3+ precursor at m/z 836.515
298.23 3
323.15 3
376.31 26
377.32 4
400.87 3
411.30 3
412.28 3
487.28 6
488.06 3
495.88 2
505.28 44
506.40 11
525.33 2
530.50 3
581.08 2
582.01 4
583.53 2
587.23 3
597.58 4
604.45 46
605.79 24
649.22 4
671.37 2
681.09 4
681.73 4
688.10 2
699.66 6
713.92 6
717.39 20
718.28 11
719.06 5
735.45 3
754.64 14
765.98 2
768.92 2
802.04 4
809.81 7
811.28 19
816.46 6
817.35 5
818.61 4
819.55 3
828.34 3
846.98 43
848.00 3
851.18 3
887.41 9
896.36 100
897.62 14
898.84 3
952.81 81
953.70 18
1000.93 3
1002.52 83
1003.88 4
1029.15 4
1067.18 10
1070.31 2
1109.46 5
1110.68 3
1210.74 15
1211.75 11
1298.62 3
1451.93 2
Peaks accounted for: 376.31 y1 | 505.28 y2 | 604.45 y3 | 717.39 y4 | 816.46 y5 | 1210.74 b10 | 605.79 b10^2+ | 754.64 b13^2+ | 811.28 b14^2+ | 846.98 b15^2+ | 896.36 b16^2+ | 952.81 b17^2+ | 1002.52 b18^2+ | 487.28 y2-H2O | 802.04 b14-H2O^2+ | 377.32 y1 M+1 | 506.40 y2 M+1 | 718.28 y4 M+1 | 1211.75 b10 M+1
Best candidate: [+229.1629]-LGPALPAFLTPEALAVLVEK[+229.1629]
Match confidence: very strong, 99%
Mods: a TMT 6/10/11-plex tag on the N-terminus and a TMT 6/10/11-plex tag on K20 | Molecular formula: C114[13C]8H201N23[15N]2O30 | Monoisotopic mass: 2506.5180 Da | Cleavages seen: 8 of 19 | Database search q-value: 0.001

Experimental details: Species sampled: Paratrimastix pyriformis. Sample conditions: material: cells; tmt channels: differential centrifugation subcellular fractions (LOPIT). Digestion enzyme: trypsin. These are CID spectra acquired on Orbitrap Fusion. Fragments were measured at unit resolution, so match them within 0.5 m/z.